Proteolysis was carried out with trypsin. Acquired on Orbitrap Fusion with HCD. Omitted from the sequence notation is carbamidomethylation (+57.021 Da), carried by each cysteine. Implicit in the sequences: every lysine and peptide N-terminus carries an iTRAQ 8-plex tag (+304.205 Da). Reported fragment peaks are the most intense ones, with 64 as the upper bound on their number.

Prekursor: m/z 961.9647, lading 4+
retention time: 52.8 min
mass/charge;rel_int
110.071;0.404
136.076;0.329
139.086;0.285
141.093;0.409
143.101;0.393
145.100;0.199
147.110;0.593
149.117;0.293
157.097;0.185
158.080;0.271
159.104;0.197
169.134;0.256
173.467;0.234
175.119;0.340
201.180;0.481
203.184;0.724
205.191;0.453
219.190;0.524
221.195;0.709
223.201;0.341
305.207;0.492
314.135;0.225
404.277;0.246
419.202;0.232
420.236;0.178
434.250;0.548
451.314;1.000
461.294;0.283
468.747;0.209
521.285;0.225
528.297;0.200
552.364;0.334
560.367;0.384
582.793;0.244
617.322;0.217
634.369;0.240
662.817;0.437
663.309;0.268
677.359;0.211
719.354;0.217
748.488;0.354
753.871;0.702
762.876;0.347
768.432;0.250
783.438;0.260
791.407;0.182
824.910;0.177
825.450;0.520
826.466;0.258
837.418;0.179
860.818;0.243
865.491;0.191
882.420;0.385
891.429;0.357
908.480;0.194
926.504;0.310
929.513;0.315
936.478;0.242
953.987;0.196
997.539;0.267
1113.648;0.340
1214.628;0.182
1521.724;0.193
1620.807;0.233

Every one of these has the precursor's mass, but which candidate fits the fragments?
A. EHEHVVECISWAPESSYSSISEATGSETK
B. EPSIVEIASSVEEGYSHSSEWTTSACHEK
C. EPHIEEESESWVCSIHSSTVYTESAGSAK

A, that is, EHEHVVECISWAPESSYSSISEATGSETK. For the b and y ions, the match counts are 15 for A, 2 for B and 2 for C.

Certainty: 99%
Fragment annotation:
y1: 451.314
y2: 552.364
y4: 768.432
y5: 825.450
y6: 926.504
y7: 997.539
b1: 434.250
b4: 837.418
b4(2+): 419.202
b5: 936.478
b5(2+): 468.747
b7(2+): 582.793
b8(2+): 662.817
b9(2+): 719.354
b10(2+): 762.876
b12(2+): 891.429
y6-H2O: 908.480
b10-H2O(2+): 753.871
b12-H2O(2+): 882.420
int. PES: 314.135
immonium H: 110.071
immonium Y: 136.076